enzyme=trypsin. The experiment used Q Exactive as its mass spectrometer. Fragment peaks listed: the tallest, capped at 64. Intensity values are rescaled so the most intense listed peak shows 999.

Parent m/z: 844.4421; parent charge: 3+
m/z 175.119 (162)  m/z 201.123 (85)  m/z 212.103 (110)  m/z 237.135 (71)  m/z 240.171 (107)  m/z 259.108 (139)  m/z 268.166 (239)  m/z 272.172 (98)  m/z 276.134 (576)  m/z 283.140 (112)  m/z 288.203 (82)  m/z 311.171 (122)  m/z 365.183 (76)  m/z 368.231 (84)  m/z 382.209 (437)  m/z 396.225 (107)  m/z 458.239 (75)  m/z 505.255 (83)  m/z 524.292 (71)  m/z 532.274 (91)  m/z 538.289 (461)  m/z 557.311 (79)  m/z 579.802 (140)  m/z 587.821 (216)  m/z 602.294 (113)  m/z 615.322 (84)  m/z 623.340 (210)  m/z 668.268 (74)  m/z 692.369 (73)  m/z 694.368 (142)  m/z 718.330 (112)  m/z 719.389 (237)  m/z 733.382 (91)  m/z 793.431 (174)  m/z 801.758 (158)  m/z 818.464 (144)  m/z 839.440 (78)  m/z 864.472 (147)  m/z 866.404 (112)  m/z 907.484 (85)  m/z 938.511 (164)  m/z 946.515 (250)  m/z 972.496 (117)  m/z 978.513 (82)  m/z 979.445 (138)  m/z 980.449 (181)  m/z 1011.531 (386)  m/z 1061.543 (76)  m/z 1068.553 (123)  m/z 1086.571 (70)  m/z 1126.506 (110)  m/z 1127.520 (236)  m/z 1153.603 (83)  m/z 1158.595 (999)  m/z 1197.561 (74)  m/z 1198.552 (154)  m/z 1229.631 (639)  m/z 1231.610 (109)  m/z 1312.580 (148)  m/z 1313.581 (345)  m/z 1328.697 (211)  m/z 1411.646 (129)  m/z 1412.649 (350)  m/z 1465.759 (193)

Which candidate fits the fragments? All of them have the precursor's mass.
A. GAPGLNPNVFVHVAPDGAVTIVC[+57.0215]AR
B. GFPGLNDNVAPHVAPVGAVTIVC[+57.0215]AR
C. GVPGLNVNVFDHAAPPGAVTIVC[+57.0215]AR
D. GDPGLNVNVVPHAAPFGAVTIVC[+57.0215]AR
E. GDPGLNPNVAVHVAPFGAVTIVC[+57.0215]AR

A (GAPGLNPNVFVHVAPDGAVTIVC[+57.0215]AR). For the b and y ions, the match counts are 18 for A, 5 for B, 7 for C, 5 for D and 5 for E.

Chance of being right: 99%
Annotated peaks:
| m/z | ion |
|---|---|
| 175.12 | y1 |
| 268.17 | PGL internal |
| 283.14 | b4 |
| 311.17 | PNV internal |
| 368.23 | a5 |
| 382.21 | PGLN internal |
| 396.23 | b5 |
| 458.24 | PNVF internal |
| 505.26 | y4 |
| 557.31 | PNVFV internal |
| 579.80 | y11++ |
| 615.32 | y12++ |
| 694.37 | PNVFVH internal |
| 719.39 | y6 |
| 733.38 | y14++ |
| 801.76 | y23+++ |
| 818.46 | y7 |
| 946.52 | y9 |
| 1011.53 | y19++ |
| 1061.54 | y10 |
| 1068.55 | y20++ |
| 1153.60 | y22++ |
| 1158.60 | y11 |
| 1229.63 | y12 |
| 1328.70 | y13 |
| 1465.76 | y14 |
Probably co-isolated: FQVDAFNFADDELR (2+, m/z 843.89): b2 276.13, y2 288.20, y4 532.27, y8 979.45, y10 1197.56, y11 1312.58, y12 1411.65